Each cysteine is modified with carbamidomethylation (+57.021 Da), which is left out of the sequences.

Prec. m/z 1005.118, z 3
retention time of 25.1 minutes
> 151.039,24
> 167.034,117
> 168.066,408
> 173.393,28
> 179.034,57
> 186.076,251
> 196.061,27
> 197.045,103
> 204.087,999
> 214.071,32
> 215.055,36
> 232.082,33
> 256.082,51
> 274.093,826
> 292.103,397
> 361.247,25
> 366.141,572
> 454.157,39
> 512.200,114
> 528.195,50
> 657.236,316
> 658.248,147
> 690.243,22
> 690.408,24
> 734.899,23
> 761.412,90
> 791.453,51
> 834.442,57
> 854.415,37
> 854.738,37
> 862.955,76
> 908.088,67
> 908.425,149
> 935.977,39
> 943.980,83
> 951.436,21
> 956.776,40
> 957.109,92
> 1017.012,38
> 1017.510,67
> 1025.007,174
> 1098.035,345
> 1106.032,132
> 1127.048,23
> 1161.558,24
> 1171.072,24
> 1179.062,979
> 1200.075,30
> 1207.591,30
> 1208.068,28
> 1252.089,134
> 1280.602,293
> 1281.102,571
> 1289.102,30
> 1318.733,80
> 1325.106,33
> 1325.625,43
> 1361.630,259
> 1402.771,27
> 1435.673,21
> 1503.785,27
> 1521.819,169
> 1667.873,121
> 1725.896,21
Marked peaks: y3 (361.247), y6 (690.408), y7 (791.453), HexNAc-2H2O (168.066), HexNAc-H2O (186.076), HexNAc (204.087), NeuAc-H2O (274.093), NeuAc (292.103), HexHexNAc (366.141), HexHexNAcFuc (512.200), Hex2HexNAc (528.195), HexHexNAcNeuAc (657.236), Y1^2 (761.412), Y1+Fuc^2 (834.442), Y2^2 (862.955), Y2+Fuc^2 (935.977), Y3^2 (943.980), Y4^2 (1025.007), Y5^2 (1106.032), Y0 (1318.733), Y1 (1521.819), Y1+Fuc (1667.873)
Peptide: KWN[Glycan:HexNAc3Hex4Fuc1NeuAc1]VTSLETLK
ID confidence: highly likely
Formula: C125H205N19O65; Calculated monoisotopic mass: 3012.3320 Da; Explained intensity: 54%; Bonds covered: 3 of 10; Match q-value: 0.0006; Protein match: Mesothelin (MSLN, Q13421)

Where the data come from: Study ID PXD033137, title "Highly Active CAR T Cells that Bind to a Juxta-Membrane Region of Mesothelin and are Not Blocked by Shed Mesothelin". The material is from Homo sapiens. Conditions of this sample: extract: anti-MSLN affinity-purified shed MSLN, trypsin digest; fraction: fraction 4. Enzyme: trypsin. Instrument | Orbitrap Fusion.